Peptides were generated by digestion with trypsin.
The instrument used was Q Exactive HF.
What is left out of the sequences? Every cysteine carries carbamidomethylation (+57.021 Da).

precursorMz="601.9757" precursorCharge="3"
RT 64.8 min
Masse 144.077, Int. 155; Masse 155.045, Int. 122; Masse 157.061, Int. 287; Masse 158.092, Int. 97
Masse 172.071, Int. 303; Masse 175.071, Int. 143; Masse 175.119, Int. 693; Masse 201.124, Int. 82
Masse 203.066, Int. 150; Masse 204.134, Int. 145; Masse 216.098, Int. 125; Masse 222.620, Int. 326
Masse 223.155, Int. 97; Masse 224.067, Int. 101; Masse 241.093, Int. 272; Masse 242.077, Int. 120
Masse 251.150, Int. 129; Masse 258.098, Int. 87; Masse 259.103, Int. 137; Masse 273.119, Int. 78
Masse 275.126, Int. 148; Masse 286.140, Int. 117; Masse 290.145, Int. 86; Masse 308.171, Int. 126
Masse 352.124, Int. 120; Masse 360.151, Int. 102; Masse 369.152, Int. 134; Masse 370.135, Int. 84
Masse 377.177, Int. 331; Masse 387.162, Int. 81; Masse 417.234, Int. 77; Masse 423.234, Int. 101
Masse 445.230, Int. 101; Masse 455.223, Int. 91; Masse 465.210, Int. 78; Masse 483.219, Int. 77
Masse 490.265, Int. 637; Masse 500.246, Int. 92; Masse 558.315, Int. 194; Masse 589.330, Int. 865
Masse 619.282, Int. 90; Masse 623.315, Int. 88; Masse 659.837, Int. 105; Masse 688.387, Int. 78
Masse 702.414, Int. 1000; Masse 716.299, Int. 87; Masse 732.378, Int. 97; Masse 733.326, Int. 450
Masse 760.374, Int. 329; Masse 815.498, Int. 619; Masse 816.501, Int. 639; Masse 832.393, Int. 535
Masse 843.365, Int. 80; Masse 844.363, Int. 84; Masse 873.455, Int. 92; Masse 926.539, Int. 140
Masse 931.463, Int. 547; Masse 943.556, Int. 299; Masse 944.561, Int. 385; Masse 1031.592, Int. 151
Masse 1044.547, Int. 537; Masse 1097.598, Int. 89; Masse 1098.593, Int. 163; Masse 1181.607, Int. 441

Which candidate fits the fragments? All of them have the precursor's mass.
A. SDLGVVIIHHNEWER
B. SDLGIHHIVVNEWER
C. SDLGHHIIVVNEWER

B. The number of matched b and y ions is 4 for A, 12 for B and 9 for C.

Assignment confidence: 0.99
Interpreted peaks: 158.092 [y1-NH3], 175.071 [a2], 175.119 [y1], 203.066 [b2], 286.140 [DLG internal], 308.171 [GIH internal], 445.230 [GIHH internal], 619.282 [y4], 623.315 [b6], 659.837 [y10 2+], 716.299 [y5-NH3], 732.378 [a7], 733.326 [y5], 760.374 [b7], 832.393 [y6], 873.455 [b8], 931.463 [y7], 1044.547 [y8], 1181.607 [y9]